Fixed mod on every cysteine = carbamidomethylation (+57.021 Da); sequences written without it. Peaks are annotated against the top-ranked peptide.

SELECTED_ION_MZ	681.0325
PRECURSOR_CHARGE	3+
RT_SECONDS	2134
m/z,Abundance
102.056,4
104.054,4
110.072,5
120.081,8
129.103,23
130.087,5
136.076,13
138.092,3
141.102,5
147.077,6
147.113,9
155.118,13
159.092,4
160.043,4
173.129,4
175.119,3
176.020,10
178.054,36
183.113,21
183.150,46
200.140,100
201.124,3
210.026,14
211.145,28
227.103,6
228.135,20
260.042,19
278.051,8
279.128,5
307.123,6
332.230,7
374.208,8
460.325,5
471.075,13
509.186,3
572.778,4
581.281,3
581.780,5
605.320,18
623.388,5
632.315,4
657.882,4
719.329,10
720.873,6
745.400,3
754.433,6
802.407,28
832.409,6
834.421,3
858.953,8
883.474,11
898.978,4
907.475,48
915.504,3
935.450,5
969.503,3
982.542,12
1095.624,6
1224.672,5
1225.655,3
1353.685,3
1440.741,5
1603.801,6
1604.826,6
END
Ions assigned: {"147.113": "y1 +K", "332.230": "y3 +GK", "460.325": "y4 +K", "623.388": "y5 +Y", "754.433": "y6 +M", "883.474": "y7 +E", "982.542": "y8 +V", "1095.624": "y9 +I", "1224.672": "y10 +E", "1440.741": "y12 +SE", "720.873": "y12++", "1603.801": "y13 +Y", "802.407": "y13++", "858.953": "y14++ +I", "907.475": "y15++ +P", "605.320": "y15+++", "228.135": "b2 +NL", "129.103": "y1-H2O", "130.087": "y1-NH3", "200.140": "a2", "183.150": "int LP-CO", "211.145": "int LP", "374.208": "int PIY", "509.186": "int YSEE", "719.329": "int PIYSEE", "102.056": "imm E", "104.054": "imm M", "136.076": "imm Y"}
Matches:
#1 NLPIYSEEIVEMYKGKK	99%
Modifications: none; Calculated mass: 2040.0602 Da; Protein: Myosin-9 (MYH9, P35579); Residues: 126-142

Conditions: The specimen is from Homo sapiens. The sample: strain: HUVEC; material: endothelial cell lysate immunoprecipitate; treatment: VEGF; time: 60 min; method: nanoLC-MS/MS Q Exactive, label-free DDA. Proteins were digested with trypsin. These are HCD spectra.